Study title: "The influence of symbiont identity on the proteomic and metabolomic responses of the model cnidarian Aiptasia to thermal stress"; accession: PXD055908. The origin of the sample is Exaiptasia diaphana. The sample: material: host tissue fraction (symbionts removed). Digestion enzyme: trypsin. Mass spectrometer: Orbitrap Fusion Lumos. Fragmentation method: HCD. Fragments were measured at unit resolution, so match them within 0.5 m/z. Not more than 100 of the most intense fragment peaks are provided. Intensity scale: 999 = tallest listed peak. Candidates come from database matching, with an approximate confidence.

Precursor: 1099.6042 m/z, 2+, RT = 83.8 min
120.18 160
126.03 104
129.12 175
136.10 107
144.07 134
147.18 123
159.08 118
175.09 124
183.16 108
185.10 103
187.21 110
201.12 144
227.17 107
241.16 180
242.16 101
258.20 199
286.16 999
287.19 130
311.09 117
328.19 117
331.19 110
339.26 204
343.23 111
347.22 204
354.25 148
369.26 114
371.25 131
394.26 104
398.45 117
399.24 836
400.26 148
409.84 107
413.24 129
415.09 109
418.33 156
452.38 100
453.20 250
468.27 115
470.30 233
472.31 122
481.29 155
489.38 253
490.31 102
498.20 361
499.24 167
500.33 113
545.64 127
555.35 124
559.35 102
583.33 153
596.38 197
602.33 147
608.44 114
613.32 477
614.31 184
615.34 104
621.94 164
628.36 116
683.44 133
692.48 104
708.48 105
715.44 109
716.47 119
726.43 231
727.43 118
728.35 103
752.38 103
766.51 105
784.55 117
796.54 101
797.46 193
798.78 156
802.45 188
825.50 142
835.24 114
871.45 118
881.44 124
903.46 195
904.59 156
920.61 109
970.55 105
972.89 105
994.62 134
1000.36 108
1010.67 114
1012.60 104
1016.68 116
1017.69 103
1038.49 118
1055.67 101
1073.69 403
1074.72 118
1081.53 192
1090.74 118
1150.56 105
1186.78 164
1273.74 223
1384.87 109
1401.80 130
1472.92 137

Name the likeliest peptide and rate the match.
NGNLVDLAQSLGLTSLIAAAEK, 99%

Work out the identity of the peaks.
y1-H2O: 129.12
a2: 144.07
y1: 147.18
a3 or y2-H2O: 258.20
b3: 286.16
y3: 347.22
a4: 371.25
b4: 399.24
y4: 418.33
a5: 470.30
y5-NH3: 472.31
b5-NH3: 481.29
y5: 489.38
y5 M+1: 490.31
b5: 498.20
b6-NH3: 596.38
y6: 602.33
b6: 613.32
b6 M+1: 614.31
b7-H2O: 708.48
y7: 715.44
b7: 726.43
b7 M+1: 727.43
b8: 797.46
y8: 802.45
y9: 903.46
b10-H2O: 994.62
b10: 1012.60
y10: 1016.68
y11-H2O: 1055.67
y11: 1073.69
y11 M+1: 1074.72
p-H2O++: 1090.74
y12: 1186.78
y13: 1273.74
y14: 1401.80
y15: 1472.92

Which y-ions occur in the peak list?
y1, y3, y4, y5, y6, y7, y8, y9, y10, y11, y12, y13, y14 and y15.

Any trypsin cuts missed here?
None.

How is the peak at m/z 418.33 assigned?
mz=418.33; ion=y4; description=the last 4 residues (AAEK), charge 1+

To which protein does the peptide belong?
FAS1 domain-containing protein (A0A913XT28), residues 36 to 57.